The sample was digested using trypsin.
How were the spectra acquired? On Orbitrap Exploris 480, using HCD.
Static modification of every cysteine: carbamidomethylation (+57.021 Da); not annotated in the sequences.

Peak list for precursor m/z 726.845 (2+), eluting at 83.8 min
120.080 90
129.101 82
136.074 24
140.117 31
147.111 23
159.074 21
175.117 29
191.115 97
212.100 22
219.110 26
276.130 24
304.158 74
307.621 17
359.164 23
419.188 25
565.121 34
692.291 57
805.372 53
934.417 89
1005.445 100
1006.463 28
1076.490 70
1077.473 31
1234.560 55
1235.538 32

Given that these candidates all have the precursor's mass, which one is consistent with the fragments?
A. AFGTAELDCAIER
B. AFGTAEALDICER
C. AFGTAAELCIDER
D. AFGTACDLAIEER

(C)
In terms of matched b and y ions, the counts are 7 for A, 8 for B, 10 for C and 6 for D.

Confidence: confident
What each peak is: [(175.117, "y1"), (304.158, "y2"), (419.188, "y3"), (692.291, "y5"), (805.372, "y6"), (934.417, "y7"), (1005.445, "y8"), (1076.490, "y9"), (1234.560, "y11"), (219.110, "b2"), (276.130, "b3"), (359.164, "b4-H2O"), (191.115, "a2"), (159.074, "internal GT"), (120.080, "imm. F")]